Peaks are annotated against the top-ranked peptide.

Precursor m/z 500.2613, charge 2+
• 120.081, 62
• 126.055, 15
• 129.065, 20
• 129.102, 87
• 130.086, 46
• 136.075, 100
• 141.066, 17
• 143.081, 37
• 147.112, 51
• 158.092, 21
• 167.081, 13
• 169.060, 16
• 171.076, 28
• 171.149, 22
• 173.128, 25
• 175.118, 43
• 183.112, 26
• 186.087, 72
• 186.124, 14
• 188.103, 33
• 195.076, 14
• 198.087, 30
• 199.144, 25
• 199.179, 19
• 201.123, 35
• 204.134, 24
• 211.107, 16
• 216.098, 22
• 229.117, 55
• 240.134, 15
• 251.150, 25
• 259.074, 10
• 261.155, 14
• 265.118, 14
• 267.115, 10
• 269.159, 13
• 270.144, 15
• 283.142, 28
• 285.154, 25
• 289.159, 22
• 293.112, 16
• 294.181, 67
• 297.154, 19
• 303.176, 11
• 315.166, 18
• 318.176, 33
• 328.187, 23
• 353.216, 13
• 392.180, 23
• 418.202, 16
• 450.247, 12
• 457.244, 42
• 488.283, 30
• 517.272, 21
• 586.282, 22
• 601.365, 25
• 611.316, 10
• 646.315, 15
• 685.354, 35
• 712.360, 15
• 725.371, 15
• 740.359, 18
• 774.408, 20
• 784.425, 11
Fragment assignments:
ion	m/z
imm(F)	120.081
y1-H2O	129.102
y1-NH3	130.086
imm(Y)	136.075
y1	147.112
a2	188.103
b2-H2O	198.087
b2	216.098
y2	294.181
b3-H2O	297.154
b3	315.166
int. VVE	328.187
int. VEY	392.180
y3	457.244
y4	586.282
y5	685.354
y6	784.425
Proposed sequence: NTVVEYFK
How sure: 99%
Elemental formula: C47H70N10O14; Intensity explained: 41%; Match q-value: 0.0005; Protein: Hydrolase (PMI2875, B4EZB5); Organism: Proteus mirabilis
Likely co-fragmented peptide: ANVIIGIGGGK, charge 2, m/z 499.80; its peaks: b2 186.087, y2 204.134, y3 261.155, b3 285.154, y4 318.176, y6 488.283, y7 601.365

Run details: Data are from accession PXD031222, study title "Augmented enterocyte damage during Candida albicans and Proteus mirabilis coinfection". The study covers Candida albicans and Proteus mirabilis HI4320. Recorded for this sample: strain: HI4320; medium: KBM cell culture medium; treatment: none (unconditioned medium); time: 5 h. For digestion, trypsin was used. Tandem mass spectra were obtained on Q Exactive HF.